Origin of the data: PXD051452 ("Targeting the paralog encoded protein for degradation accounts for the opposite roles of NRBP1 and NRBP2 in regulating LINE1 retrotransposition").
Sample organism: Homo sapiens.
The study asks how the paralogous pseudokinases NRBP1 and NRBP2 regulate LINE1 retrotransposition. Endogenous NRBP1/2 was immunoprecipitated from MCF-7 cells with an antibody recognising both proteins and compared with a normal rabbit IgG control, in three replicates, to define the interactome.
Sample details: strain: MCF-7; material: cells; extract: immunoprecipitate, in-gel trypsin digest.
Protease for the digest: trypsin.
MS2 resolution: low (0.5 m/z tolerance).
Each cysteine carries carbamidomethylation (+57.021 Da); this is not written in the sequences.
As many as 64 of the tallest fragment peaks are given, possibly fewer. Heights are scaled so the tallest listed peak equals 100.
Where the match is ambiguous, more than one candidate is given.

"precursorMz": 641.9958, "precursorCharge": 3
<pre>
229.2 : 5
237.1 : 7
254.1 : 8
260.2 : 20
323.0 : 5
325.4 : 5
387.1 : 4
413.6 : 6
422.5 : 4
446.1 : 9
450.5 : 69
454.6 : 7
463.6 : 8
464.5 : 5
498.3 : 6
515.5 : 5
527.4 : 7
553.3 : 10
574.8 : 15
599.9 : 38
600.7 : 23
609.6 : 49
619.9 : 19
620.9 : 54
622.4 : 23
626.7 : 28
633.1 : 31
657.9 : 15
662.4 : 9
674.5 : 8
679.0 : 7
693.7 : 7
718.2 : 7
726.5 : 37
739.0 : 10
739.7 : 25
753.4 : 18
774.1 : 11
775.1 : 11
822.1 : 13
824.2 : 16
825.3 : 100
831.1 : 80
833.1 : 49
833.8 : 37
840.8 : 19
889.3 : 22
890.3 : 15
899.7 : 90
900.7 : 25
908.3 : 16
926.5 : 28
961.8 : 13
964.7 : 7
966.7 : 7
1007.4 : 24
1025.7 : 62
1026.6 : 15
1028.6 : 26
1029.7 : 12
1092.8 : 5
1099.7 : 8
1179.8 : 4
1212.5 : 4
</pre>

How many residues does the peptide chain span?
It contains 17 residues.

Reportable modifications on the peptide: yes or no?
Yes, list oxidation on M1.

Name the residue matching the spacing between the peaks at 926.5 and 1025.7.
The match is valine (V): gap 99.2, residue mass 99.1.

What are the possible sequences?
* M[Oxidation]KGDYDVTVPKVEGEIK (prob. 99%)

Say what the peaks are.
y2 +IK (260.2), y6 (674.5), y8 +PK (899.7), y8(2+) (450.5), y10 +TV (1099.7), y11(2+) +V (599.9), y13(2+) +YD (739.0), y16(2+) +KGD (889.3), b6 (726.5), b7(2+) +V (413.6), b8 +T (926.5), b9 +V (1025.7), b15(2+) (833.1), b15-H2O(2+) (824.2), y15(2+) or b7 (825.3), y8+i (900.7), b9+i (1026.6)

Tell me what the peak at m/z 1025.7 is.
The identity of the m/z 1025.7 peak is b9: the first 9 residues (MKGDYDVTV), charge 1+.

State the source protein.
Neuroblast differentiation-associated protein AHNAK (AHNAK, Q09666), residues 1465 to 1481.